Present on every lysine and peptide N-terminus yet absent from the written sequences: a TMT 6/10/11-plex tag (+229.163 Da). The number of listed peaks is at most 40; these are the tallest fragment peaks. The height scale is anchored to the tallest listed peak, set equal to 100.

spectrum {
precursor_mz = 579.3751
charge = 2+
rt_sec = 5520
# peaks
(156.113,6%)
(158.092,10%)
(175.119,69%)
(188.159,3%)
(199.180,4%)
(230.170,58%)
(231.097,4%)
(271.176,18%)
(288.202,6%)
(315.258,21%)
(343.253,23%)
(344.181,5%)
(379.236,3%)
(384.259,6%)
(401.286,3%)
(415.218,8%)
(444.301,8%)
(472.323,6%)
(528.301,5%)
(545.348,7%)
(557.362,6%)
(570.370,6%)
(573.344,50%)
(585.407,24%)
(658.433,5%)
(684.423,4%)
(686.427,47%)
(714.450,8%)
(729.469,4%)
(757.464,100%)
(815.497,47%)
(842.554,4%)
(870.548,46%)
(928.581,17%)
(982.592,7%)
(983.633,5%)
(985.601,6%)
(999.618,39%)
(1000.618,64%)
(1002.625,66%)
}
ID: ITEIALLR
Estimated probability: 99%
Modifications: only the fixed ones
Monoisotopic mass: 1156.7382 Da
Precursor error: -2.2 ppm
Intensity explained: 72%
Source protein: phosphorylase kinase (PhKgamma, Q961E7)
Protein positions: 317-324
Organism: Drosophila melanogaster
Order not shown by the fragments: none
Assignments:
757.464	b5
175.119	y1
230.170	cleaved tag
573.344	b3
815.497	y7
686.427	b4
870.548	b6
585.407	y5
343.253	b1
315.258	a1
271.176	y2-NH3
158.092	y1-NH3
714.450	y6
415.218	int TEIA
444.301	b2
545.348	a3
472.323	y4
384.259	y3-NH3
288.202	y2
570.370	parent-H2O²⁺
983.633	b7
658.433	a4
344.181	int TEI
842.554	a6
231.097	int TE
729.469	a5
401.286	y3

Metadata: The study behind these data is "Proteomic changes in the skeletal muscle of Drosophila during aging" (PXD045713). The sample analysed here came from Drosophila melanogaster. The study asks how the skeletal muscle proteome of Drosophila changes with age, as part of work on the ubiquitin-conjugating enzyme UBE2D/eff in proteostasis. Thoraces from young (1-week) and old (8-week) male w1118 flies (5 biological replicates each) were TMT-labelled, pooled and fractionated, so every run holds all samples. Experimental condition: run type: fraction series; strain: w1118; material: thorax (skeletal muscle), male; mixed conditions: age 1 week and 8 weeks; fraction: 4. Peptides were produced with trypsin as the protease. The peptide ions were fragmented by HCD; the mass spectrometer was Orbitrap Fusion.